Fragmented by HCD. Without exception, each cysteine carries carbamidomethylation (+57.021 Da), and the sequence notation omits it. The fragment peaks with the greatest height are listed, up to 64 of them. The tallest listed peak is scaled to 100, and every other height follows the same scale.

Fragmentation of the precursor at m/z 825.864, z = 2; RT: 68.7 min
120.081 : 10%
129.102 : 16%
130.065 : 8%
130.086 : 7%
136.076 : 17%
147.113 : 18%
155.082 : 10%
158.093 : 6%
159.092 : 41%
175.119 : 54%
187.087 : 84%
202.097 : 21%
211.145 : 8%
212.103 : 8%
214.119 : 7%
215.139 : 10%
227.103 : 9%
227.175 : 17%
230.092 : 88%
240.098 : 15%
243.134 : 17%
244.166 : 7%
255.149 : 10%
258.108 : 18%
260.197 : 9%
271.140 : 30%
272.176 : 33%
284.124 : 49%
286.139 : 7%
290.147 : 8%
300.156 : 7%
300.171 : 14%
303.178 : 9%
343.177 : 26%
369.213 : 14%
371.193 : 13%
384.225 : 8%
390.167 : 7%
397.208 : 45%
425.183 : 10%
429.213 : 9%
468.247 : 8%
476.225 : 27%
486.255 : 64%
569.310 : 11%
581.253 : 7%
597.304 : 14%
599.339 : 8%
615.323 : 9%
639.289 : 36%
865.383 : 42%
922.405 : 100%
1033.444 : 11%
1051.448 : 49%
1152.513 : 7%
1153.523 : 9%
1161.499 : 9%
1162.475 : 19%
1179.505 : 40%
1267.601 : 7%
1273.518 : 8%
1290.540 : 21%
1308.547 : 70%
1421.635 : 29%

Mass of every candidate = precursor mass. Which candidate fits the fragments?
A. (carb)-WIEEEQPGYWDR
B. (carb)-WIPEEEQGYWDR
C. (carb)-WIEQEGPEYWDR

Choose C, (carb)-WIEQEGPEYWDR.

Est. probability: 99%
What each peak is:
y(7): 922.405
b(1): 230.092
y(10): 1308.547
y(1): 175.119
internal EGP: 284.124
y(8): 1051.448
y(6): 865.383
imm. W: 159.092
y(9): 1179.505
y(4): 639.289
y(11): 1421.635
y(3): 476.225
b(2): 343.177
y(10)-H2O: 1290.540
a(1): 202.097
y(9)-NH3: 1162.475
internal EQ: 258.108
imm. Y: 136.076
internal IE: 243.134
internal EQ-H2O: 240.098
internal IEQ: 371.193
y(8)-H2O: 1033.444
internal IE-CO: 215.139
internal GP: 155.082
y(9)-H2O: 1161.499
internal PE: 227.103
y(2): 290.147
internal PEY: 390.167
y(9)-H2O++: 581.253
y(1)-NH3: 158.093